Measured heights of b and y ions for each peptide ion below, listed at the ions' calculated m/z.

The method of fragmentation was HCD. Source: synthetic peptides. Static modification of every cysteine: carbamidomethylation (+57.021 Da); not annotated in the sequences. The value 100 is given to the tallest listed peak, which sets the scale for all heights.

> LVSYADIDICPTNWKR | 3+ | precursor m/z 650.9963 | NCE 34
1488.726/8 "y12"
1417.689/10 "y11"
1302.662/9 "y10"
1189.578/47 "y9"
1074.551/30 "y8"
961.467/77 "y7"
919.449/2 "y15^2+"
877.430/2 "b8"
869.914/10 "y14^2+"
826.398/3 "y13^2+"
801.437/100 "y6"
744.867/10 "y12^2+"
709.348/5 "y11^2+"
704.384/7 "y5"
651.835/9 "y10^2+"
649.319/2 "b6"
603.336/8 "y4"
595.293/6 "y9^2+"
537.779/5 "y8^2+"
489.293/7 "y3"
481.237/10 "y7^2+"
401.222/7 "y6^2+"
303.214/7 "y2"
300.192/8 "b3"
213.160/41 "b2"
175.119/23 "y1"

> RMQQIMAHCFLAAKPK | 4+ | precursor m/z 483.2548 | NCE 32
1071.577/3 "y9"
934.518/21 "y8"
859.428/7 "b7"
788.391/4 "b6"
774.487/12 "y7"
744.357/5 "b12^2+"
708.839/11 "b11^2+"
693.873/23 "y12^2+"
657.350/26 "b5"
652.296/25 "b10^2+"
637.331/80 "y11^2+"
627.419/16 "y6"
595.302/7 "b15^3+"
578.762/43 "b9^2+"
571.811/31 "y10^2+"
544.266/100 "b4"
536.292/43 "y9^2+"
514.335/71 "y5"
498.747/18 "b8^2+"
467.763/7 "y8^2+"
443.298/27 "y4"
416.207/53 "b3"
372.261/12 "y3"
329.179/3 "b5^2+"
288.149/35 "b2"
272.637/10 "b4^2+"
257.671/8 "y5^2+"
244.166/93 "y2"
208.607/6 "b3^2+"
147.113/43 "y1"

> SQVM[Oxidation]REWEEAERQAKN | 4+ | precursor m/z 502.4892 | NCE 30
816.432/3 "y7"
745.395/3 "y6"
640.639/9 "y15^3+"
630.802/5 "y10^2+"
616.353/2 "y5"
597.953/100 "y14^3+"
564.930/29 "y13^3+"
559.255/4 "b13^3+"
537.762/13 "y9^2+"
515.918/8 "y12^3+"
473.241/14 "y8^2+"
408.720/6 "y7^2+"
315.166/4 "b3"
309.655/1 "b5^2+"
308.680/3 "y5^2+"
261.156/5 "y2"
216.098/52 "b2"
133.061/50 "y1"